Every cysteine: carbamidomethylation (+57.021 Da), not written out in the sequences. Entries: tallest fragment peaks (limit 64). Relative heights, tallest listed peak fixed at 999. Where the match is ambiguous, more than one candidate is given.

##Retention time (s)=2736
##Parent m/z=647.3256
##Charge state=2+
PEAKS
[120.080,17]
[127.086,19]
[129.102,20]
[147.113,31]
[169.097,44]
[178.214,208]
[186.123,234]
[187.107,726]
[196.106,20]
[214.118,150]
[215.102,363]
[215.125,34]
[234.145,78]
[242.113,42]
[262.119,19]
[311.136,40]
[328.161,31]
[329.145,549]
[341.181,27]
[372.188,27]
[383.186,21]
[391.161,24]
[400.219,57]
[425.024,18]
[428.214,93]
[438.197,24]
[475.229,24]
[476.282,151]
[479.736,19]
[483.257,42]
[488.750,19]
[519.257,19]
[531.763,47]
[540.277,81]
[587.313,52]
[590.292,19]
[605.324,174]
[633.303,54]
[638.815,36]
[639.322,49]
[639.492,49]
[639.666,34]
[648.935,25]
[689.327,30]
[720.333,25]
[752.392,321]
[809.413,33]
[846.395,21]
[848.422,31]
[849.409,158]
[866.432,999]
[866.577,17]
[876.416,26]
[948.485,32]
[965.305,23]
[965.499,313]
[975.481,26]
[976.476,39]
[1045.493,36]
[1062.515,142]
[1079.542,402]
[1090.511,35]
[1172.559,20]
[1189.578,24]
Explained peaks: 120.080 [immonium F], 129.102 [y1-H2O], 147.113 [y1], 186.123 [int(VN-CO)], 187.107 [a2], 214.118 [int(VN)], 215.102 [b2], 234.145 [y2], 262.119 [int(NF)], 311.136 [b3-H2O], 328.161 [int(NVN)], 329.145 [b3], 372.188 [int(EK(+114.04))], 391.161 [int(NFE)], 400.219 [a4], 428.214 [b4], 475.229 [int(NVNF)], 476.282 [y3], 483.257 [y7^2], 519.257 [int(FEK(+114.04))], 531.763 [y8-NH3^2], 540.277 [y8^2], 587.313 [y4-H2O], 605.324 [y4], 633.303 [int(NFEK(+114.04))], 638.815 [parent-NH3^2], 639.322 [parent-NH3^2 M+1], 689.327 [b6], 752.392 [y5], 848.422 [y6-H2O], 849.409 [y6-NH3], 866.432 [y6], 948.485 [y7-NH3], 965.499 [y7], 1062.515 [y8-NH3], 1079.542 [y8]
Rank 1: DVNVNFEK(+114.04)SK, probability 0.99
PTMs: a diglycine remnant of ubiquitin on K8 | Molecular formula: C55H88N16O20 | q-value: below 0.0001 | From protein: Prostaglandin E synthase 3 (PTGES3, Q15185) | Position in protein: 26-35 | Organism: Homo sapiens | Observed mass: 1292.637 Da

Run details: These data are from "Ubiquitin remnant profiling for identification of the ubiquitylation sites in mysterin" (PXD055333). This sample is of Homo sapiens origin. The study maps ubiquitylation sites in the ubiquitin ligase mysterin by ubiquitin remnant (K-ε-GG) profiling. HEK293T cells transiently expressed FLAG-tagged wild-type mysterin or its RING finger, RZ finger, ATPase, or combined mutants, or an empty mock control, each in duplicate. Recorded for this sample: strain: HEK293T; material: cells; genotype: mysterin RING finger mutant (H4014N) overexpression; extract: K-ε-GG ubiquitin remnant peptide enrichment. The digest was prepared with trypsin. These are HCD spectra acquired on Orbitrap Fusion Lumos.